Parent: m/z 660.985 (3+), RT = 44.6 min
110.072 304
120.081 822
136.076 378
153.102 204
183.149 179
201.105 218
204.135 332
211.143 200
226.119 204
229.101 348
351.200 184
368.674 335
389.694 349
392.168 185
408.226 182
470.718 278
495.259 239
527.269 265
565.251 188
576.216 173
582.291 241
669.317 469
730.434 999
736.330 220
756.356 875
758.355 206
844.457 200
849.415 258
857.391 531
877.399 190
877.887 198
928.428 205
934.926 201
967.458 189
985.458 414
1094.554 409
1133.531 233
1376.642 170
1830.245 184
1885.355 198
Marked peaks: imm(H) 110.072, imm(F) 120.081, a2 183.149, y2 204.135, b2 211.143, int. PQ 226.119, y3 351.200, b7(2+) 389.694, y4 408.226, y5 495.259, b10(2+) 527.269, y6-NH3 565.251, y6 582.291, y7 669.317, y8 756.356, b8 849.415, y9 857.391, y18-NH3(2+) 877.399, y10 928.428, y11-H2O 967.458, y11 985.458
Candidate: LPQQSHSAFGATSSSSGFGK
Probability correct: 99%
Competing matches: none found
Mods: none
Bonds covered: 13 of 19
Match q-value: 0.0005
From protein: ATP-dependent RNA helicase DDX42 (DDX42, Q86XP3)
Location: 31-50
Order not shown by the fragments: L1-P2, Q3-S7, G19-K20

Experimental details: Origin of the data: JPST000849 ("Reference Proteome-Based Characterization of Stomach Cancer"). The sample originates from Homo sapiens. Sample details: strain: SNU-1; material: cells; health: stomach cancer; fraction: fraction 7. The digest was prepared with trypsin. How were the spectra acquired? On Q Exactive, using HCD.